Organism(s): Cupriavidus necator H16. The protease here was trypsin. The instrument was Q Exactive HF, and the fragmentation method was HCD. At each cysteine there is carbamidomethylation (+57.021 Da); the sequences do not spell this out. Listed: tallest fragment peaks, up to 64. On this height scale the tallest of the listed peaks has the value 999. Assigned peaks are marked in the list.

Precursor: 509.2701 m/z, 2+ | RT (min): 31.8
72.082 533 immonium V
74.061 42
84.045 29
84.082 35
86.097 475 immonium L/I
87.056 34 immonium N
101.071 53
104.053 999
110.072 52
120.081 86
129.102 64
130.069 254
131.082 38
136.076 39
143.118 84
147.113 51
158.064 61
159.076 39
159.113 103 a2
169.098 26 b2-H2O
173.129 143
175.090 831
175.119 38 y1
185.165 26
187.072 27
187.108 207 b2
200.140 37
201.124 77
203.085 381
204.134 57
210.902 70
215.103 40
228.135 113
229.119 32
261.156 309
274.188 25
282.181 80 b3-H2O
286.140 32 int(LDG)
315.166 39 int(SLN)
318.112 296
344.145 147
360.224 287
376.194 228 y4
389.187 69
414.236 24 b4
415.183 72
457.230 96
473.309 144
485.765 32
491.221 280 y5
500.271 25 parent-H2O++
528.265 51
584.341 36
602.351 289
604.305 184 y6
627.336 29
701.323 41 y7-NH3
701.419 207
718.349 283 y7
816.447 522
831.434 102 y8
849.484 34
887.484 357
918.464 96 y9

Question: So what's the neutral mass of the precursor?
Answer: That works out to 1016.526 Da: (m/z − 1.00728) × 2.

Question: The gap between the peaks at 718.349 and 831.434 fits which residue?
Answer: It works out to 113.085, which fits leucine or isoleucine (L/I) (residue mass 113.084).

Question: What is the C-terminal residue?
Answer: R, that is, arginine.

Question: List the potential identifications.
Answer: VSLNLDGSGR (near certain)